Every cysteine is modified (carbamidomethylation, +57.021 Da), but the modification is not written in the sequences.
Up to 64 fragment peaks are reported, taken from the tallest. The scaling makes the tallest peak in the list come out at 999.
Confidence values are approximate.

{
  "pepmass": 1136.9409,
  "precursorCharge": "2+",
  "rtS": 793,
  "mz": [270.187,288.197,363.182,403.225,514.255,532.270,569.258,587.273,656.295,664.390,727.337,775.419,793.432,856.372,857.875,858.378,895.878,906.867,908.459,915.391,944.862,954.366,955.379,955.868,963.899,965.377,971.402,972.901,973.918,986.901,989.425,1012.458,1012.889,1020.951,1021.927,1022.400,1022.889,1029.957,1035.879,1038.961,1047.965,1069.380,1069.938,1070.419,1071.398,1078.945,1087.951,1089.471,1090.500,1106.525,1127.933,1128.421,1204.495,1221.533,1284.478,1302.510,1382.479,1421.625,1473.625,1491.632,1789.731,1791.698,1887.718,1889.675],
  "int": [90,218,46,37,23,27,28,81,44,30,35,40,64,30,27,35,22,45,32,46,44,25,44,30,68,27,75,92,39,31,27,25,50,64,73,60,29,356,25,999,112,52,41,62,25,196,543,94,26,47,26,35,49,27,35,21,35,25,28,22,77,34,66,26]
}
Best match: K(+4.03)DDSHS(+79.97)AEDS(+79.97)EDEK(+4.03)EDHK(+4.03)
Confidence: 98%
Mods: a SILAC label on K1, phosphorylation on S6, phosphorylation on S10, a SILAC label on K14 and a SILAC label on K18
Chemical formula: C82H115[2H]12N25O46P2
Calculated mass: 2271.8595 Da
Precursor mass error: +3.4 ppm
Intensity explained: 39%
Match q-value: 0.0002
Source protein: Nuclear ubiquitous casein and cyclin-dependent kinase substrate 1 (NUCKS1, Q9H1E3)
Position in protein: 70-87
Observed mass: 2271.867 Da
Residues the ladder does not order: K1-D3, S4-H5, S6-D9, S10-E11, H17-K18
Peak labels:
y2-H2O: 270.187
y2: 288.197
b3: 363.182
y3: 403.225
y4-H2O: 514.255
y4: 532.270
b5-H2O: 569.258
b5: 587.273
b6-H3PO4: 656.295
y5: 664.390
b7-H3PO4: 727.337
y6-H2O: 775.419
y6: 793.432
b8-H3PO4: 856.372
y15-H3PO4++: 906.867
y7: 908.459
b9-H3PO4: 971.402
b17-H3PO4++: 1012.889
b9: 1069.380
precursor-H3PO4++: 1087.951
y9-H3PO4: 1106.525
precursor-H2O++: 1127.933
precursor-NH3++: 1128.421
y9: 1204.495
y10-NH3: 1302.510
b12-H3PO4: 1382.479
y12-H3PO4: 1421.625
b16-H3PO4: 1887.718

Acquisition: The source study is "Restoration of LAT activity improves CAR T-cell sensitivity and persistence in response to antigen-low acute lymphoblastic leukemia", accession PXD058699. The specimen is from Homo sapiens. Sample details: strain: Jurkat (CD22BBz CAR clone) co-incubated with NALM6; material: cells; time: 15 min co-incubation; extract: phosphopeptides (TiO2 and Fe-NTA enrichment); fraction: high pH fraction 11. Peptides were generated by digestion with trypsin. Run on Q Exactive HF-X, fragmented with HCD.